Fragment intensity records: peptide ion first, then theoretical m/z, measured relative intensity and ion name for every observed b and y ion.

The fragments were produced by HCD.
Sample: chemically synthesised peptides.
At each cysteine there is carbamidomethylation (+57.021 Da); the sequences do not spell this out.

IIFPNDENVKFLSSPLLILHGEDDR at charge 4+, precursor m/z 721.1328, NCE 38
175.119; 52 <y1+>
227.175; 82 <b2+>
290.146; 92 <y2+>
364.652; 40 <y6++>
374.244; 3 <b3+>
405.173; 10 <y3+>
421.194; 11 <y7++>
426.566; 1 <y11+++>
471.297; 1 <b4+>
477.736; 6 <y8++>
534.215; 5 <y4+>
590.820; 1 <y10++>
591.237; 81 <y5+>
639.346; 17 <y11++>
682.862; 4 <y12++>
726.378; 6 <y13++>
728.296; 100 <y6+>
764.431; 3 <b20+++>
782.920; 2 <y14++>
804.412; 1 <y21+++>
829.409; 2 <b7+>
836.763; 4 <y22+++>
841.380; 75 <y7+>
856.454; 5 <y15++>
920.502; 4 <y16++>
943.452; 2 <b8+>
954.464; 46 <y8+>
1067.548; 25 <y9+>
1170.615; 1 <b10+>
1180.632; 7 <y10+>
1277.685; 25 <y11+>
1364.717; 6 <y12+>
1451.749; 9 <y13+>
1564.833; 4 <y14+>
1711.901; 2 <y15+>

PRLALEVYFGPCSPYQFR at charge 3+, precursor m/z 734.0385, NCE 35
175.119; 35 <y1+>
254.161; 7 <b2+>
322.187; 16 <y2+>
340.708; 18 <b6++>
355.685; 11 <y5++>
367.245; 3 <b3+>
390.242; 10 <b7++>
399.201; 4 <y6++>
438.282; 6 <b4+>
450.246; 12 <y3+>
479.216; 4 <y7++>
527.742; 61 <y8++>
551.366; 11 <b5+>
556.253; 12 <y9++>
613.309; 14 <y4+>
680.409; 96 <b6+>
710.362; 100 <y5+>
779.477; 98 <b7+>
797.394; 82 <y6+>
942.541; 75 <b8+>
957.425; 42 <y7+>
1054.477; 58 <y8+>
1089.609; 23 <b9+>
1111.499; 70 <y9+>
1146.631; 35 <b10+>
1258.567; 24 <y10+>
1421.631; 4 <y11+>

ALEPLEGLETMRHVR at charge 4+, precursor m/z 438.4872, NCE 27
175.119; 5 <y1+>
185.128; 18 <b2+>
274.187; 1 <y2+>
284.177; 1 <y4++>
310.164; 1 <y7+++>
314.171; 5 <b3+>
347.859; 2 <y8+++>
349.698; 2 <y5++>
366.866; 3 <y9+++>
400.221; 12 <y6++>
411.224; 10 <b4+>
447.575; 1 <y11+++>
464.743; 31 <y7++>
479.926; 22 <y12+++>
521.285; 9 <y8++>
524.308; 7 <b5+>
549.795; 100 <y9++>
614.317; 61 <y10++>
653.350; 4 <b6+>
670.848; 19 <b12++>
670.859; 19 <y11++>
710.372; 3 <b7+>
719.385; 5 <y12++>

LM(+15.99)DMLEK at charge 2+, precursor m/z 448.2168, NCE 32
147.113; 100 <y1+>
261.127; 52 <b2+>
276.155; 19 <y2+>
376.154; 27 <b3+>
389.239; 20 <y3+>
507.194; 4 <b4+>
782.342; 54 <y6+>

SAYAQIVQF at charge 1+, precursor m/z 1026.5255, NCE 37
159.076; 10 <b2+>
166.086; 4 <y1+>
294.145; 8 <y2+>
322.140; 100 <b3+>
393.177; 50 <b4+>
521.235; 19 <b5+>
634.320; 8 <b6+>

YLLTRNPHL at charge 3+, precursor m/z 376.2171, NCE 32
132.102; 24 <y1+>
269.161; 57 <y2+>
277.155; 11 <b2+>
318.682; 4 <y5++>
366.214; 29 <y3+>
369.206; 72 <y6++>
381.219; 2 <b6++>
425.748; 100 <y7++>
480.257; 5 <y4+>
482.290; 46 <y8++>
636.358; 17 <y5+>
737.405; 85 <y6+>
761.430; 7 <b6+>
850.489; 29 <y7+>

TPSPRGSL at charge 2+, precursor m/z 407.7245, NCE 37
132.102; 5 <y1+>
199.108; 9 <b2+>
219.134; 1 <y2+>
265.158; 3 <y5++>
276.155; 1 <y3+>
286.140; 1 <b3+>
298.661; 1 <b6++>
308.674; 1 <y6++>
357.201; 11 <y7++>
432.257; 6 <y4+>
529.309; 79 <y5+>
539.294; 1 <b5+>
596.315; 1 <b6+>
616.341; 100 <y6+>
713.394; 25 <y7+>

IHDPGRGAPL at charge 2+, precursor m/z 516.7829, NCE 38
132.102; 1 <y1+>
229.155; 7 <y2+>
251.150; 22 <b2+>
300.192; 1 <y3+>
334.198; 1 <y7++>
366.177; 9 <b3+>
402.709; 1 <b8++>
451.236; 1 <b9++>
460.241; 10 <y9++>
513.314; 1 <y5+>
520.251; 1 <b5+>
570.336; 2 <y6+>
667.389; 100 <y7+>
733.374; 1 <b7+>
782.416; 11 <y8+>
804.411; 1 <b8+>
919.474; 1 <y9+>

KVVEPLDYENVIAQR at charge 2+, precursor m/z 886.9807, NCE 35
175.119; 18 <y1+>
228.171; 13 <b2+>
303.178; 6 <y2+>
327.239; 18 <b3+>
374.215; 20 <y3+>
456.282; 21 <b4+>
487.299; 15 <y4+>
553.334; 1 <b5+>
554.275; 1 <y9++>
586.367; 7 <y5+>
659.344; 14 <y11++>
666.419; 2 <b6+>
700.410; 23 <y6+>
723.865; 1 <y12++>
781.445; 4 <b7+>
829.453; 16 <y7+>
992.516; 52 <y8+>
1073.551; 1 <b9+>
1107.543; 28 <y9+>
1187.594; 1 <b10+>
1220.627; 12 <y10+>
1286.663; 1 <b11+>
1317.680; 100 <y11+>
1446.722; 8 <y12+>
1545.791; 2 <y13+>

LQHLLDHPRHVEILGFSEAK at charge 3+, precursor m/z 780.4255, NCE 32
147.113; 68 <y1+>
218.150; 43 <y2+>
242.150; 34 <b2+>
379.209; 75 <b3+>
492.293; 22 <b4+>
638.314; 29 <y6+>
720.404; 22 <b6+>
738.397; 21 <b12++>
741.907; 40 <y13++>
751.398; 23 <y7+>
810.436; 100 <y14++>
867.950; 23 <y15++>
924.492; 61 <y16++>
981.034; 47 <y17++>
1049.563; 39 <y18++>
1097.082; 16 <b19++>